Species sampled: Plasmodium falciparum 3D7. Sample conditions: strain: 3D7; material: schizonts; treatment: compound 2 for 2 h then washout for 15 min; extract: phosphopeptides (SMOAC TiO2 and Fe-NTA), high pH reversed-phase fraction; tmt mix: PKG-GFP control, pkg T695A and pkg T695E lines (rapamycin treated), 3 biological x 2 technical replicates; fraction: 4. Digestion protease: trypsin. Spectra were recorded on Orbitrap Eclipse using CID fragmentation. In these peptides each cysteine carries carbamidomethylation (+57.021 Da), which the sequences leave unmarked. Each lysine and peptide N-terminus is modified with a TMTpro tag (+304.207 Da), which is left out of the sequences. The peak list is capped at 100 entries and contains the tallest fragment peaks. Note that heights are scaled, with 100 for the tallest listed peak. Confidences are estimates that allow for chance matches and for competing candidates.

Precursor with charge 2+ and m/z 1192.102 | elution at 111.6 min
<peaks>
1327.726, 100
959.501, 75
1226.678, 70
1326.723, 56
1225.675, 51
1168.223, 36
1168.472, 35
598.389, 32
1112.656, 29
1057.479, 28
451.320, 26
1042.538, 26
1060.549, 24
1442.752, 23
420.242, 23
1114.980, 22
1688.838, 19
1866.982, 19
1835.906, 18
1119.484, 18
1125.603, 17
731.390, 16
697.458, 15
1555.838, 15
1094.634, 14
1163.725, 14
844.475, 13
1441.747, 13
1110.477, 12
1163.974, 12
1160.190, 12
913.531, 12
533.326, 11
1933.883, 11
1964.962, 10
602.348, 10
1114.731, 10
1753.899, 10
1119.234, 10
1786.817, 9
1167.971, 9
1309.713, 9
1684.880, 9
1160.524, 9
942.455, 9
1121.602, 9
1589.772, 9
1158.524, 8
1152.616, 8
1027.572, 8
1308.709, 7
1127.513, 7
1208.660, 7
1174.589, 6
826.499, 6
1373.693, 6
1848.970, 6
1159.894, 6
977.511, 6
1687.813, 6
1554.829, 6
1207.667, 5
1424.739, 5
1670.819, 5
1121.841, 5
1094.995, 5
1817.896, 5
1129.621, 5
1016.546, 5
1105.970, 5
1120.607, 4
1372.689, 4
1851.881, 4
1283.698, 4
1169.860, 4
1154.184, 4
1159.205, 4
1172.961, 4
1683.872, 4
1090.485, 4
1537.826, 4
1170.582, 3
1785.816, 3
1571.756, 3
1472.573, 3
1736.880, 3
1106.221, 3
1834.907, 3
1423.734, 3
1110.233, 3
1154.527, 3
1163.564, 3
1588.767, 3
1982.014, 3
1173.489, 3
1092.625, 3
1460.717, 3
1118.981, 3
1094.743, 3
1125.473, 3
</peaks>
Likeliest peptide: DIS(+79.97)ELDTPTNSEVFK - 99%
PTMs: phosphorylation on S3; Elemental formula: C89[13C]14H166N19[15N]4O38P; Explained intensity: 45%; Backbone bonds with an ion: 13 of 14; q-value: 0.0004; Protein match: Uncharacterized protein (PF3D7_1345400, A0A5K1K9F6); Protein positions: 1452-1466; Taxon: Plasmodium falciparum; Observed mass: 2382.189 Da; Residues whose order the peaks leave open: P8-T9
Assignments: y1 at 451.320; y2 at 598.389; y3 at 697.458; y4 at 826.499; y5 at 913.531; y6 at 1027.572; y8 at 1225.675; y9 at 1326.723; y10 at 1441.747; y11 at 1554.829; y12 at 1683.872; b1 at 420.242; b2 at 533.326; b5 at 942.455; b6 at 1057.479; b7 at 1158.524; b13 at 1785.816; y8-18 at 1207.667; y8-17 at 1208.660; y9-18 at 1308.709; y10-18 at 1423.734; b3-98 at 602.348; b4-98 at 731.390; b5-98 at 844.475; b6-98 at 959.501; b7-98 at 1060.549; b10-98 at 1372.689; b12-98 at 1588.767; b14-98 at 1834.907; y8 iso1 at 1226.678; y9-18 iso1 at 1309.713; b10-98 iso1 at 1373.693; y10-18 iso1 at 1424.739